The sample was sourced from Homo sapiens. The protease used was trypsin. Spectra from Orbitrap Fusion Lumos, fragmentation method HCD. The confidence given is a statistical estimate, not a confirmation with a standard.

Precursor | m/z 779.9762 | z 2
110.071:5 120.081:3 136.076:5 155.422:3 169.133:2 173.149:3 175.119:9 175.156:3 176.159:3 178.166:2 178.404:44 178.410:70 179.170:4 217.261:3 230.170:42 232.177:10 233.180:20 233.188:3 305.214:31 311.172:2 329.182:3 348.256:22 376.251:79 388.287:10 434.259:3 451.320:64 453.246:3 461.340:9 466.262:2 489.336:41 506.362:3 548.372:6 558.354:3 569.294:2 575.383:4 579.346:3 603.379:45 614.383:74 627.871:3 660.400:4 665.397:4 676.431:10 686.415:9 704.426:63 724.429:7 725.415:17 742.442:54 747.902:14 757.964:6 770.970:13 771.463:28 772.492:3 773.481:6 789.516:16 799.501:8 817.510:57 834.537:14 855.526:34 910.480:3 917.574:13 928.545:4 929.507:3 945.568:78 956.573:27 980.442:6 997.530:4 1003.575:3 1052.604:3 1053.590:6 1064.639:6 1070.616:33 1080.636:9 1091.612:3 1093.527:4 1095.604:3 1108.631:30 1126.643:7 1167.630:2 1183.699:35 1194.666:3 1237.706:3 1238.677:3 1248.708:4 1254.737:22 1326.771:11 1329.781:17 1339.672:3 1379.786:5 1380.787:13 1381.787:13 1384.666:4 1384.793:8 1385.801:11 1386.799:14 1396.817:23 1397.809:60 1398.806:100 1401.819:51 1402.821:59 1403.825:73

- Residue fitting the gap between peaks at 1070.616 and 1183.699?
  The gap equals 113.083 and corresponds to leucine or isoleucine (L/I), which has a residue mass of 113.084.

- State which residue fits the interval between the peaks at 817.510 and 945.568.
  Gap of 128.058 observed, consistent with residue mass 128.059 for glutamine (Q).

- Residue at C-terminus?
  It is lysine (K).

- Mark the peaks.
  m/z 451.320: y(1)
m/z 614.383: y(2)
m/z 742.442: y(3)
m/z 855.526: y(4)
m/z 956.573: y(5)
m/z 1070.616: y(6)
m/z 1183.699: y(7)
m/z 376.251: b(1)
m/z 489.336: b(2)
m/z 603.379: b(3)
m/z 704.426: b(4)
m/z 817.510: b(5)
m/z 945.568: b(6)
m/z 1108.631: b(7)
m/z 724.429: y(3)-H2O
m/z 725.415: y(3)-NH3
m/z 1052.604: y(6)-H2O
m/z 1053.590: y(6)-NH3
m/z 686.415: b(4)-H2O
m/z 799.501: b(5)-H2O
m/z 928.545: b(6)-NH3
m/z 1091.612: b(7)-NH3
m/z 348.256: a(1)
m/z 461.340: a(2)
m/z 575.383: a(3)
m/z 676.431: a(4)
m/z 789.516: a(5)
m/z 917.574: a(6)
m/z 1080.636: a(7)
m/z 770.970: precursor-H2O++
m/z 771.463: precursor-NH3++
m/z 311.172: int(LNT-H2O)
m/z 329.182: int(LNT)
m/z 136.076: immonium Y
m/z 305.214: cleaved tag

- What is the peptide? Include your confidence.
  [TMTpro]-ALNTLQYK[TMTpro] (99%)

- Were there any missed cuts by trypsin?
  Zero.

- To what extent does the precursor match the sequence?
  We calculate m/z 779.9761, so the error is +0.2 ppm.

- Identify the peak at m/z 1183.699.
  At m/z 1183.699: y(7), corresponding to the last 7 residues (LNTLQYK), charge 1+.

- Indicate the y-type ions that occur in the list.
  y1, y2, y3, y4, y5, y6 and y7.